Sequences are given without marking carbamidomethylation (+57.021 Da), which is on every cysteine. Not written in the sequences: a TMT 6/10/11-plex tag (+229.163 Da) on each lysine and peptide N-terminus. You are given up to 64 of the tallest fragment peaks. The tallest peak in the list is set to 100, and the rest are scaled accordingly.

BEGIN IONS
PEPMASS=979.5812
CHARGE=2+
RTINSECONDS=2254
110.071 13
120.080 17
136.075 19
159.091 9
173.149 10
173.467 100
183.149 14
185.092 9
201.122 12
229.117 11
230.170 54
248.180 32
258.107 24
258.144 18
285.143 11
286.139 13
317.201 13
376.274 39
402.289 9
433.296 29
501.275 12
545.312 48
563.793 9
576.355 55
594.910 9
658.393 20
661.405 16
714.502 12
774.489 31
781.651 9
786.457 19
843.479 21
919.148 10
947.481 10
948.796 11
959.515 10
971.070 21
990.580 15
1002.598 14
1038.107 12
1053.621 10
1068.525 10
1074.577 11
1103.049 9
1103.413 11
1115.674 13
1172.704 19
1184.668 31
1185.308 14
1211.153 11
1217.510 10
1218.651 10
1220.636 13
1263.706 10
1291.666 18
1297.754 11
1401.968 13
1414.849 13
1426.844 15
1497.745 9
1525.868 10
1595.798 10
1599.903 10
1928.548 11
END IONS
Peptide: SIN[Deamidated]LQGILDLVEGK
Reliability: firm
Modifications: deamidation on N3 | Theoretical neutral mass: 1957.1501 Da | Taxon: Chaetomium thermophilum | Precursor neutral mass: 1957.148 Da | Order taken from the database: I2-N3, L8-D9, V11-E12
Marked peaks:
376.274,y(1) +K
433.296,y(2) +G
661.405,y(4) +VE
774.489,y(5) +L
1002.598,y(7) +LD
1115.674,y(8) +I
1172.704,y(9) +G
317.201,b(1) +S
545.312,b(3) +IN[Deamidated]
658.393,b(4) +L
786.457,b(5) +Q
843.479,b(6) +G
1184.668,b(9) +ILD
1297.754,b(10) +L
1525.868,b(12) +VE
402.289,a(2)
971.070,precursor-NH3++
286.139,internal VEG
230.170,tag ion

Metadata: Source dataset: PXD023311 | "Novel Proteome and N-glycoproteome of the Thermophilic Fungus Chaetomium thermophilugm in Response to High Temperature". The analysed material came from Thermochaetoides thermophila. Experimental condition: strain: CGMCC 3.17990; material: mycelium; medium: CCM medium; time: 3 days growth; temperature: 30, 50 and 55 °C mixed in one TMT set; fraction: 10. Protein digestion was performed with trypsin. These are HCD spectra acquired on Q Exactive Plus.